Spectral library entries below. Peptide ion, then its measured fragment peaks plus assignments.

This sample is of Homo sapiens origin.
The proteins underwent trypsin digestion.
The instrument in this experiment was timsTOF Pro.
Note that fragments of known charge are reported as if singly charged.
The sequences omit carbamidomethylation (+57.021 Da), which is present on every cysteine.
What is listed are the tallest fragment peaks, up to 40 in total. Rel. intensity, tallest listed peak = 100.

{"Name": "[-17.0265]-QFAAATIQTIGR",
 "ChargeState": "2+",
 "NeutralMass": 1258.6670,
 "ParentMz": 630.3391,
 "x": [257.127, 286.145, 297.153, 302.143, 330.142, 369.211, 373.183, 401.178, 425.262, 446.274, 472.215, 538.345, 555.250, 557.309, 573.268, 574.329, 609.377, 668.347, 679.341, 687.412, 769.409, 770.459, 771.441, 788.462, 793.385, 807.494, 814.479, 841.475, 842.490, 860.501, 892.457, 916.485, 920.499, 930.541, 973.504, 1005.541, 1048.564, 1086.573, 1124.555, 1258.790],
 "abundance": [7, 6, 7, 10, 41, 12, 6, 20, 6, 21, 12, 12, 17, 8, 15, 54, 20, 6, 11, 43, 29, 6, 12, 100, 23, 6, 6, 13, 9, 8, 23, 7, 6, 21, 9, 13, 5, 5, 6, 5],
 "label": ["", "", "", "", "b3", "", "a4", "b4", "", "y4", "b5", "", "b6-H2O", "y5-NH3", "b6", "y5", "", "b7-H2O", "", "y6", "", "y7-H2O", "y7-NH3", "y7", "", "", "", "y8-H2O", "y8-NH3", "", "", "", "", "y9", "", "", "", "", "", ""]}
ID confidence: 0.99

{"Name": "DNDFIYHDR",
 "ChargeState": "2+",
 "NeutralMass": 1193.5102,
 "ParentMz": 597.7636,
 "x": [273.113, 290.147, 329.083, 347.113, 376.187, 402.687, 426.211, 427.205, 429.135, 447.151, 464.178, 475.144, 475.207, 485.234, 492.173, 502.747, 534.243, 551.301, 573.240, 580.254, 588.232, 588.280, 590.268, 590.757, 605.256, 703.353, 713.333, 715.343, 833.400, 850.425, 948.426, 965.441, 965.454, 966.458, 1065.461, 1080.489, 1090.460, 1160.467, 1176.496, 1194.526],
 "abundance": [5, 4, 3, 4, 4, 3, 9, 21, 5, 9, 5, 5, 3, 3, 16, 3, 3, 4, 7, 3, 3, 5, 100, 3, 3, 51, 7, 4, 4, 26, 5, 9, 6, 8, 4, 7, 13, 4, 25, 77],
 "label": ["", "y2", "", "", "internal-DFI", "", "", "y3", "", "", "a4", "b4-NH3", "", "", "b4", "", "", "", "y4-NH3", "", "b5-NH3", "", "y4", "", "b5", "y5", "", "", "y6-NH3", "y6", "y7-NH3", "", "y7", "", "", "", "", "", "", "parent"]}
ID confidence: 0.99